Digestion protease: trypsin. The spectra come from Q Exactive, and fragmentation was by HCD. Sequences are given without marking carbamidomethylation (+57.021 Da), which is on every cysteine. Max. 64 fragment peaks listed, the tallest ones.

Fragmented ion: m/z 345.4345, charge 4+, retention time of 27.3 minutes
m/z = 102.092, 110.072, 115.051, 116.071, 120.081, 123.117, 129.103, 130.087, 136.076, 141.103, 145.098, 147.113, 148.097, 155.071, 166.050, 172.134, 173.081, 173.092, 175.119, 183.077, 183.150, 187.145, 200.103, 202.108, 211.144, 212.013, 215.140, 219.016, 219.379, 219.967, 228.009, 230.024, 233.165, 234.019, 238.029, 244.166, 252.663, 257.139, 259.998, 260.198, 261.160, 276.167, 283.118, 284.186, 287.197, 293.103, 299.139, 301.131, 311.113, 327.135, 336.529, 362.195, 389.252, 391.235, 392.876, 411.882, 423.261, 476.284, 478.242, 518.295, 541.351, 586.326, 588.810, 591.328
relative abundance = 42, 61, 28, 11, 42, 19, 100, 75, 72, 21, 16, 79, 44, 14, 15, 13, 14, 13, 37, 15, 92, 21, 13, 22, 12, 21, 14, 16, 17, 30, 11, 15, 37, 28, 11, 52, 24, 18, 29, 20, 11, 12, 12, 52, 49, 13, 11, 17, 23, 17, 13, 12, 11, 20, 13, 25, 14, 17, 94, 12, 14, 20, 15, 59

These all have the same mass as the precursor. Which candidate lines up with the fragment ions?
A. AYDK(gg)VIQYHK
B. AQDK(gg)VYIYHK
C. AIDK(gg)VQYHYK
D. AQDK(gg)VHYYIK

Candidate D. Count of matched b and y ions: 1 for A, 3 for B, 1 for C and 6 for D.

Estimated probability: 99%
Fragment matches:
y1	147.113
y2	260.198
y3	423.261
y4	586.326
y5++	362.195
b2	200.103
y1-H2O	129.103
y1-NH3	130.087
b2-NH3	183.077
H immonium	110.072
Y immonium	136.076